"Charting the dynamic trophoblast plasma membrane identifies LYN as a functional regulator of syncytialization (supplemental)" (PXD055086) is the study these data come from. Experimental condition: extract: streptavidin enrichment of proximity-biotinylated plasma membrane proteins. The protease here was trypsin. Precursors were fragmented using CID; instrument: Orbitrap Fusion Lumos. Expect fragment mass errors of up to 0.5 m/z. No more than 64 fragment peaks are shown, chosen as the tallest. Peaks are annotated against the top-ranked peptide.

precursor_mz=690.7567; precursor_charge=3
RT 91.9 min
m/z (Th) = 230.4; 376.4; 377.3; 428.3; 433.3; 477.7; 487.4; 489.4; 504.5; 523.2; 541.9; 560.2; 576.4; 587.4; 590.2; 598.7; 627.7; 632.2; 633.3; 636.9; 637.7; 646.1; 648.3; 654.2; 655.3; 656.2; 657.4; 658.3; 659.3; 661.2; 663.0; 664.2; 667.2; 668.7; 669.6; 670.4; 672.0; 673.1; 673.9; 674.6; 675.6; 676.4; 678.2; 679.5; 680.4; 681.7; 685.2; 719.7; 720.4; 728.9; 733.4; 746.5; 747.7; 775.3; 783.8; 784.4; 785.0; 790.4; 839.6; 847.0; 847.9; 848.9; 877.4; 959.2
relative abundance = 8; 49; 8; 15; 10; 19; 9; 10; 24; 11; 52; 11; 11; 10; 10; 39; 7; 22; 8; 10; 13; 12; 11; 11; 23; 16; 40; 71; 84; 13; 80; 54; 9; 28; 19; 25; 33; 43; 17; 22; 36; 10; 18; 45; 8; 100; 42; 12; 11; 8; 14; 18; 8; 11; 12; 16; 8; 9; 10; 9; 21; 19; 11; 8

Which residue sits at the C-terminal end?
Residue: lysine (K).

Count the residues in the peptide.
Residue count: 12.

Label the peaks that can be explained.
376.4: y1 +K(+229.16); 504.5: y2 +Q; 746.5: y4 +NQ; 658.3: y9^2; 587.4: b1 +(+229.16)-K(+229.16); 477.7: b5^2; 541.9: b6^2 +E; 598.7: b7^2 +L; 663.0: b8^2 +E; 720.4: b9^2 +N; 784.4: b10^2 +Q; 487.4: y2-17; 685.2: p-18^3; 377.3: y1+i; 747.7: y4+i

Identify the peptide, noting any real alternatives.
1. (+229.16)-K(+229.16)PAVVELENQQK(+229.16): 99%

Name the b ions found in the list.
b1, b5, b6, b7, b8, b9 and b10.

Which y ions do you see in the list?
y1, y2, y4 and y9.

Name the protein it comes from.
Adhesion G protein-coupled receptor A3 (ADGRA3, Q8IWK6), residues 1268 to 1279.

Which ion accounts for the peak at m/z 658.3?
m/z 658.3 is due to y9^2, that is, the last 9 residues (VVELENQQK), charge 2+.